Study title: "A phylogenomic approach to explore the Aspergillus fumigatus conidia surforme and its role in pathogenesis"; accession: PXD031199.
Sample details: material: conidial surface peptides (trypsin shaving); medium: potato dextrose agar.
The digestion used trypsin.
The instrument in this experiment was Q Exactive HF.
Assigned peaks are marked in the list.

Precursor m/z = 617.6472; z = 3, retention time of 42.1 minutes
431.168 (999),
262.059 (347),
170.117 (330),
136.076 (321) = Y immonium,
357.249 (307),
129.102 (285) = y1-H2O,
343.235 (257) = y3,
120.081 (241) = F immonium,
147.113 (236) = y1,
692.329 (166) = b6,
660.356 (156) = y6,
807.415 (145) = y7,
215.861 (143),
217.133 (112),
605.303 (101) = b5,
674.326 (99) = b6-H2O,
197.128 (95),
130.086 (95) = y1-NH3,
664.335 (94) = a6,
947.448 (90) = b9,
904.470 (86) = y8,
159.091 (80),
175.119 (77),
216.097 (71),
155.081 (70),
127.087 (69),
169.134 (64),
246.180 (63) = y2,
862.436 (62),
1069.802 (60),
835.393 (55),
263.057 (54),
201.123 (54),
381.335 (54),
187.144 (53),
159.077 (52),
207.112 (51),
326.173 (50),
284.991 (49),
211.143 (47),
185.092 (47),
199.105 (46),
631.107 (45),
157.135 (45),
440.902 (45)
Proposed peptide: YVRGESPTGPFSTEPVK (99%)
Molecular formula: C83H127N21O27
Calculated mass: 1849.9210 Da
Precursor error: -0.7 ppm
Backbone bonds with an ion: 8 of 16
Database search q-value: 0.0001
Source protein: Xylosidase/arabinosidase, putative (AFUB_021510, B0XV35)
Protein positions: 277-293
Observed mass: 1849.920 Da
Termini: one end was not made by the enzyme